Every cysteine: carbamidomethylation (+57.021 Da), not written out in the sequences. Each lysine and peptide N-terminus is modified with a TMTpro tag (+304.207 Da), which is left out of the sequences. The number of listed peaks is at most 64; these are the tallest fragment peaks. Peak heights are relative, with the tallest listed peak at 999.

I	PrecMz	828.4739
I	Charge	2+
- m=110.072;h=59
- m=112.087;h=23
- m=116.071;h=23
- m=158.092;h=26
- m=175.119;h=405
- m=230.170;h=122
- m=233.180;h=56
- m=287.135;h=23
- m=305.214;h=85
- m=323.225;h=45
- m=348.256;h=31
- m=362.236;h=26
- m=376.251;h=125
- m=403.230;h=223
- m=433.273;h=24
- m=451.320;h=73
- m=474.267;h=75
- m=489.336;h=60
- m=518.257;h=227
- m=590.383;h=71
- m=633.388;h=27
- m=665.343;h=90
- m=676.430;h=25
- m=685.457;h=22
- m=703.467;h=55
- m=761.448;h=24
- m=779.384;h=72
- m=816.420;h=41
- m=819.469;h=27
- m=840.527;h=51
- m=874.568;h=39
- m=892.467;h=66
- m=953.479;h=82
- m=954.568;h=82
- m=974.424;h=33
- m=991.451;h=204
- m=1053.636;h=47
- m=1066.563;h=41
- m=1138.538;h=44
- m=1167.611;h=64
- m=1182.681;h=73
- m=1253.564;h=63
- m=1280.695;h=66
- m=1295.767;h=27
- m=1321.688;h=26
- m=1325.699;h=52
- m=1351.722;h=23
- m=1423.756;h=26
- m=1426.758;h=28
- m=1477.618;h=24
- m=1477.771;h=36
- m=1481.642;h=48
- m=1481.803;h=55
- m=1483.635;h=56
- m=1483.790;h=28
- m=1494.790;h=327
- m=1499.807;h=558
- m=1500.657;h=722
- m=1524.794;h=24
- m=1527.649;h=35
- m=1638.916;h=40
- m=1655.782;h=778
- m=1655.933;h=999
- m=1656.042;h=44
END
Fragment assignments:
175.119: y1 +R
474.267: y4 +LAD
816.420: y7 +NVE
953.479: y8 +H
1066.563: y9 +I
1167.611: y10 +T
1280.695: y11 +L
376.251: b1 +A
489.336: b2 +L
590.383: b3 +T
703.467: b4 +I
840.527: b5 +H
954.568: b6 +N
1053.636: b7 +V
1182.681: b8 +E
1295.767: b9 +L
158.092: y1-NH3
685.457: b4-H2O
348.256: a1
819.469: p-H2O(2+)
1655.933: p
110.072: immonium H
112.087: immonium R-NH3
305.214: tag ion
Best hit: ALTIHNVELADR
Confidence: secure
Modifications: only the fixed ones | Precursor mass error: +0.3 ppm | Share of listed intensity explained: 37% | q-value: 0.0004 | Source protein: Obscurin-like protein 1 (OBSL1, A0A9F2R4A6) | Protein positions: 2239-2250 | Measured neutral mass: 1654.933 Da | Order not fixed by the main ion series: A10-D11

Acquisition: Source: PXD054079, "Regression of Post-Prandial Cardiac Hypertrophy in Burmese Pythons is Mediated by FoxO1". Source organism: Python bivittatus. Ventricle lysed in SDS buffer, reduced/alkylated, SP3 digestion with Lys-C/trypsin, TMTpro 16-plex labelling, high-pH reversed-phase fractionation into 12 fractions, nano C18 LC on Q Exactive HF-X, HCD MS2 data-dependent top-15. Experimental condition: material: heart ventricle tissue; mixed: pooled feeding timepoints (TMT multiplex). Digestion was done with trypsin. Instrument for these spectra: Q Exactive HF-X. Processing: isotope clusters collapsed and converted to charge 1; other peaks left as measured.